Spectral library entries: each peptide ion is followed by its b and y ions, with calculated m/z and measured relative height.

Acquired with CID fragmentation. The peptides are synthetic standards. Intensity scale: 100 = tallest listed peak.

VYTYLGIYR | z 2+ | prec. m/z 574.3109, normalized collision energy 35
175.119 6 y1
263.139 29 b2
338.182 20 y2
364.187 14 b3
443.245 9 y7++
451.266 11 y3
508.288 74 y4
527.250 6 b4
621.372 29 y5
640.334 29 b5
697.356 6 b6
784.435 26 y6
810.440 9 b7
885.483 100 y7
973.503 3 b8

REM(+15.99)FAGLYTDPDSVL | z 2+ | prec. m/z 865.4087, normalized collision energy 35
530.282 32 y5
580.255 3 b4
600.771 3 b10++
645.309 10 y6
651.292 11 b5
706.811 5 b12++
708.313 4 b6
746.357 11 y7
750.327 24 b13++
799.861 100 b14++
821.397 46 b7
909.420 28 y8
984.461 28 b8
1022.504 2 y9
1079.526 8 y10
1085.508 24 b9
1150.563 2 y11
1200.535 69 b10
1297.631 2 y12
1412.615 3 b12
1499.647 3 b13

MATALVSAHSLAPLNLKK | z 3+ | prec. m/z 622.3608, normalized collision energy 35
203.085 4 b2
304.133 4 b3
356.739 12 y6++
375.170 3 b4
392.258 2 y7++
441.729 4 b9++
485.245 2 b10++
488.254 6 b5
492.316 3 y9++
541.787 4 b11++
560.846 8 y10++
577.305 7 b12++
587.322 6 b6
596.364 8 y11++
615.419 2 y5
639.880 22 y12++
674.354 3 b7
689.414 35 y13++
712.472 18 y6
739.395 2 b15++
745.956 48 y14++
781.475 32 y15++
783.509 8 y7
795.937 4 b16++
831.999 100 y16++
859.985 3 b17++
867.517 32 y17++
882.450 2 b9
896.593 3 y8
983.625 4 y9
1082.566 1 b11
1153.603 2 b12

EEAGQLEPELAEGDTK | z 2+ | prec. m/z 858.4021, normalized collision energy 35
420.209 4 y4
515.210 2 b5
549.251 5 y5
620.289 8 y6
628.294 8 b6
729.360 9 y14++
733.373 3 y7
757.336 19 b7
793.881 1 y15++
959.468 100 y9
983.432 2 b9
1088.511 39 y10
1096.516 3 b10
1167.553 3 b11
1201.595 19 y11
1296.595 3 b12
1329.653 2 y12
1386.675 3 y13
1457.712 2 y14
1468.644 3 b14

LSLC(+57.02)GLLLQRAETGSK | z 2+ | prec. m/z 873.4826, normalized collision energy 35
291.166 6 y3
392.214 27 y4
495.272 6 y9++
521.257 6 y5
531.260 6 b5
592.294 15 y6
608.356 100 y11++
613.358 6 b11++
636.867 9 y12++
644.344 6 b6
716.882 15 y13++
728.403 9 b13++
748.395 27 y7
756.914 6 b14++
757.428 9 b7
773.424 42 y14++
800.430 12 b15++
816.941 21 y15++
989.537 39 y9
1102.621 39 y10
1154.671 15 b10
1215.706 15 y11
1225.708 12 b11
1272.727 21 y12
1354.751 48 b12
1432.758 6 y13
1455.799 12 b13
1512.820 6 b14
1599.852 6 b15

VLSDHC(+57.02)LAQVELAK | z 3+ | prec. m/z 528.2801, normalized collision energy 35
213.160 4 b2
331.234 1 y3
344.205 1 y6++
379.724 2 y7++
413.200 6 b7++
448.718 5 b8++
460.277 3 y4
512.748 3 b9++
516.281 7 y9++
559.345 6 y5
562.282 2 b10++
584.811 4 y10++
642.324 2 y11++
685.840 100 y12++
687.404 11 y6
742.382 13 y13++
758.441 8 y7
825.392 1 b7
896.429 1 b8